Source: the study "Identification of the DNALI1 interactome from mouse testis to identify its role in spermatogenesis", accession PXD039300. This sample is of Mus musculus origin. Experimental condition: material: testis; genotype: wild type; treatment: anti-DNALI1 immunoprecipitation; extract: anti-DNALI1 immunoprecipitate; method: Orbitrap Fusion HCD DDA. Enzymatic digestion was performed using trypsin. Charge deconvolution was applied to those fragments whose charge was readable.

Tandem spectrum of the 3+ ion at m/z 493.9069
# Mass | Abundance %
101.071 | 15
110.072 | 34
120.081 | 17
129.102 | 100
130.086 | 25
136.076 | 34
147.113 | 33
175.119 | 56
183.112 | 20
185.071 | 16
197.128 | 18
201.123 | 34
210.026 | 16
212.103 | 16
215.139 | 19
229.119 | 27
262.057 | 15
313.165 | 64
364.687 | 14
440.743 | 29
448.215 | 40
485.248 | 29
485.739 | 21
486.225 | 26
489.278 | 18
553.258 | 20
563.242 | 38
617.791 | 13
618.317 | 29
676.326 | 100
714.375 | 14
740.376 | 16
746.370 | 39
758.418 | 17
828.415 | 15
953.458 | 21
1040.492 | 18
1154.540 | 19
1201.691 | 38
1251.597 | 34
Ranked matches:
#1 IDPNSGGTK[Carbamidomethyl]YNEK (0.70)
Observed mass: 1478.699 Da
Fragment assignments:
ion	m/z
y1-H2O	129.102
y1-NH3	130.086
Imm-Y	136.076
y1	147.113
a2	201.123
b2	229.119
y4	553.258
y11-NH3++	617.791
y8	953.458
y9	1040.492
y10	1154.540
y11	1251.597